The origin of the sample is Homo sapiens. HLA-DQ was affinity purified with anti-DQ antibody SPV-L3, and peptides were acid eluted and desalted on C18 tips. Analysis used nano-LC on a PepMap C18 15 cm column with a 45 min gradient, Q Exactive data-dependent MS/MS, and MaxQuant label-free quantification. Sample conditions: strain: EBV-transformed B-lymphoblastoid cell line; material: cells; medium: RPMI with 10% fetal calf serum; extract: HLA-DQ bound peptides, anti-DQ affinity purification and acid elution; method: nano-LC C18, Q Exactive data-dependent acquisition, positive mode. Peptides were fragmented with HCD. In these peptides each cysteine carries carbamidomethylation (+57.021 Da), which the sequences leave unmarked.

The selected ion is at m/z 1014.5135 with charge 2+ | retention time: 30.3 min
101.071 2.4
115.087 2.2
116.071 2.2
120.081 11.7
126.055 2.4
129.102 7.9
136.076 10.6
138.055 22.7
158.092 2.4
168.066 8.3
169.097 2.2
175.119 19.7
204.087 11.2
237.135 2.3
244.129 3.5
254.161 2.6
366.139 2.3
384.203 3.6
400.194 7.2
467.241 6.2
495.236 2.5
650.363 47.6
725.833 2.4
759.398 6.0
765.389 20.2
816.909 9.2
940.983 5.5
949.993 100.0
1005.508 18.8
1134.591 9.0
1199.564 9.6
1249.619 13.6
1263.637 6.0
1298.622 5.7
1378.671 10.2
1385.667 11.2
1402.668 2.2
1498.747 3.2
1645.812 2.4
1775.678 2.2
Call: EPRFISVGYVDDTQFVR, 99%
PTMs: none | Elemental formula: C92H138N24O28 | Monoisotopic mass: 2027.0112 Da | Precursor mass error: +0.6 ppm | Matched intensity: 70% | Cleavages seen: 9 of 16 | Stretches of unproven order: P2-R3, G8-D11, T13-V16
Peak annotations:
| m/z | ion |
|---|---|
| 101.07 | immonium Q |
| 120.08 | immonium F |
| 136.08 | immonium Y |
| 158.09 | y1-NH3 |
| 175.12 | y1 |
| 244.13 | internal-SVG |
| 254.16 | internal-PR |
| 650.36 | y5 |
| 765.39 | y6 |
| 940.98 | y16-H2O 2+ |
| 949.99 | y16 2+ |
| 1005.51 | p-H2O 2+ |
| 1199.56 | y10 |
| 1263.64 | b11 |
| 1298.62 | y11 |
| 1378.67 | b12 |
| 1385.67 | y12 |
| 1498.75 | y13 |
| 1645.81 | y14 |